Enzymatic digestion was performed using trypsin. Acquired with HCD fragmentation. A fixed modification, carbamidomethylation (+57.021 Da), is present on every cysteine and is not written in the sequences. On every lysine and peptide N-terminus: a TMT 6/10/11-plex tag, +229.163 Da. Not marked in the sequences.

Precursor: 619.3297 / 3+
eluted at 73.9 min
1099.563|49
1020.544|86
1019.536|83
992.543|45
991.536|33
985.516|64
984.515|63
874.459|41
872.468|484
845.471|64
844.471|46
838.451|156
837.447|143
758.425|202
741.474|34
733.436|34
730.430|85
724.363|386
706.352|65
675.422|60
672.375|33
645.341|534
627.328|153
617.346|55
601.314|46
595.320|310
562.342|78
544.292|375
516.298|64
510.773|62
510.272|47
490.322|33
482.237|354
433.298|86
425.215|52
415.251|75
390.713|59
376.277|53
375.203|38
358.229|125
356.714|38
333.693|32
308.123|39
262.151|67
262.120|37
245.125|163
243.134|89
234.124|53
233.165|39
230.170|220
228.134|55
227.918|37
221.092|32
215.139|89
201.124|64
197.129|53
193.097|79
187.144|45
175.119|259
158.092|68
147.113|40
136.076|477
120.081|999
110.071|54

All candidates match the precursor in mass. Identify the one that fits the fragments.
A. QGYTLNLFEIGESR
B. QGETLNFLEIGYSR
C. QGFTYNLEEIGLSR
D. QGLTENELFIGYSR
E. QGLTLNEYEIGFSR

QGETLNFLEIGYSR (B).

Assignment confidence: very strong
What each peak is:
| m/z | ion |
|---|---|
| 120.08 | F immonium |
| 645.34 | b(4) |
| 872.47 | b(6) |
| 136.08 | Y immonium |
| 724.36 | y(6) |
| 544.29 | b(3) |
| 482.24 | y(4) |
| 595.32 | y(5) |
| 175.12 | y(1) |
| 230.17 | intact tag |
| 758.43 | b(5) |
| 245.13 | y(2)-NH3 |
| 627.33 | b(4)-H2O |
| 837.45 | y(7) |
| 358.23 | b(1) |
| 243.13 | internal LE |
| 215.14 | internal TL |
| 1020.54 | b(7) 13C |
| 730.43 | a(5) |
| 1019.54 | b(7) |
| 193.10 | internal GY-CO |
| 415.25 | b(2) |
| 158.09 | y(1)-NH3 |
| 262.15 | y(2) |
| 706.35 | y(6)-H2O |
| 516.30 | a(3) |
| 985.52 | y(8) 13C |
| 984.52 | y(8) |
| 228.13 | internal LN |
| 617.35 | a(4) |
| 234.12 | internal NF-CO |
| 197.13 | internal TL-H2O |
| 425.22 | y(3) |
| 844.47 | a(6) |
| 187.14 | internal TL-CO |
| 308.12 | internal GYS |
| 375.20 | internal LNF |
| 262.12 | internal NF |
| 991.54 | a(7) |
| 221.09 | internal GY |